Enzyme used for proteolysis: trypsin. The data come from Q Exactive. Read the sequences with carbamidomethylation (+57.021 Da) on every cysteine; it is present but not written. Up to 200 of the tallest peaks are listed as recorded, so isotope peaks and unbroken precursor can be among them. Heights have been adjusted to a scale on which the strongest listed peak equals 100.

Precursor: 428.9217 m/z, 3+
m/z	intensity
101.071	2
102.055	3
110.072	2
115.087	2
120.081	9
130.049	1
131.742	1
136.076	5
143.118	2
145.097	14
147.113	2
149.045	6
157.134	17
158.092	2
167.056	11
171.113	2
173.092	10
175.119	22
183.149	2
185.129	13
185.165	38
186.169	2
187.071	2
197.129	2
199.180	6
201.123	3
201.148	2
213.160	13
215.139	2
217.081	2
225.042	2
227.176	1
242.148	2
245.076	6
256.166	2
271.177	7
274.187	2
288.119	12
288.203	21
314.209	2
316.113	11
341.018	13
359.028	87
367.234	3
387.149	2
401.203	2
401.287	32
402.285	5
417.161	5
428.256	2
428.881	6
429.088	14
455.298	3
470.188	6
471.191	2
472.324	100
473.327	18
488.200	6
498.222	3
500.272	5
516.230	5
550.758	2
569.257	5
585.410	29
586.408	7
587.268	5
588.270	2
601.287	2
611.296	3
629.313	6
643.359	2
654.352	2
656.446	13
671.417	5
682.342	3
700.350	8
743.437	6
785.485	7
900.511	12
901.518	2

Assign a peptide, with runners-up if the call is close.
VITADEAIALIR
How sure: very high, 99%
Next best: n/a

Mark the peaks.
imm E at 102.06; int(TA-CO) at 145.10; int(AI-CO) at 157.13; y1-NH3 at 158.09; int(TA) at 173.09; y1 at 175.12; int(AI) at 185.13; a2 at 185.17; a2 iso1 at 186.17; int(AD) at 187.07; int(IT-H2O) at 197.13; int(LI-CO) at 199.18; y3^2 at 201.15; b2 at 213.16; int(IT) at 215.14; int(DE-CO) at 217.08; int(LI) at 227.18; int(DE) at 245.08; int(AIA) at 256.17; y2-NH3 at 271.18; int(TAD) at 288.12; y2 at 288.20; b3 at 314.21; int(ADE) at 316.11; b4-H2O at 367.23; int(ADEA) at 387.15; int(ITAD) at 401.20; y3 at 401.29; int(TADE) at 417.16; y4-NH3 at 455.30; y4 at 472.32; y4 iso1 at 473.33; b5 at 500.27; y5 at 585.41; y5 iso1 at 586.41; b6 at 629.31; y6 at 656.45; b7-H2O at 682.34; b7 at 700.35; y7 at 785.49; y8 at 900.51; y8 iso1 at 901.52